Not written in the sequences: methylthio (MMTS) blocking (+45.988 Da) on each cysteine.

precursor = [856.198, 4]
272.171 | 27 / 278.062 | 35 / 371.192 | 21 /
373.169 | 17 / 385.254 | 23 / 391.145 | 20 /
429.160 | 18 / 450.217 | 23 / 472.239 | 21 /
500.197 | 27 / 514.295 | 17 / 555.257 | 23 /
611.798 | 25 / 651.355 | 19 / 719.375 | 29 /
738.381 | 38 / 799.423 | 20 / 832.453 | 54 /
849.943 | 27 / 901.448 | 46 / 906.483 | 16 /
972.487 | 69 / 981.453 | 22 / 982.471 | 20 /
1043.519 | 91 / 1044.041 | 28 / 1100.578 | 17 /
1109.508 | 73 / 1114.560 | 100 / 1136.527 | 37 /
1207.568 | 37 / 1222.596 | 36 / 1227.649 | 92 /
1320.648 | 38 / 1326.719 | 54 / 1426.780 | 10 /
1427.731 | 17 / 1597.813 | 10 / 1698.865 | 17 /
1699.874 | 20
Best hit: FTNKDIICQIISSTITGDVVLAAAYSHELPR - high, 90%
Explained intensity: 81%
Bond coverage: 20 of 30
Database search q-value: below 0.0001
Protein: Large ribosomal subunit protein uL18 (RPL5, P26321)
Protein positions: 55-85
Organism: Saccharomyces cerevisiae
Peak assignments: y2 at 272.17, internal CQ at 278.06, internal GDVV at 371.19, internal TGDV at 373.17, y3 at 385.25, internal ICQ at 391.15, y4 at 514.30, b9 2+ at 555.26, b10 2+ at 611.80, y5 at 651.36, b6 at 719.38, y6 at 738.38, y15 2+ at 799.42, b7 at 832.45, y16 2+ at 849.94, y7 at 901.45, y17 2+ at 906.48, y8 at 972.49, b8 at 981.45, y9 at 1043.52, y20 2+ at 1044.04, y21 2+ at 1100.58, b9 at 1109.51, y10 at 1114.56, b10 at 1222.60, y11 at 1227.65, y12 at 1326.72, y15 at 1597.81, y16 at 1698.87, y16 isotope at 1699.87

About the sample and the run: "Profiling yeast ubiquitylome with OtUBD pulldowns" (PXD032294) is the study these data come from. The sample derives from Saccharomyces cerevisiae. Experimental condition: material: whole cell lysate, affinity pulldown eluate; medium: YPD; time: mid-exponential phase. Digestion: trypsin. Acquired on Q Exactive.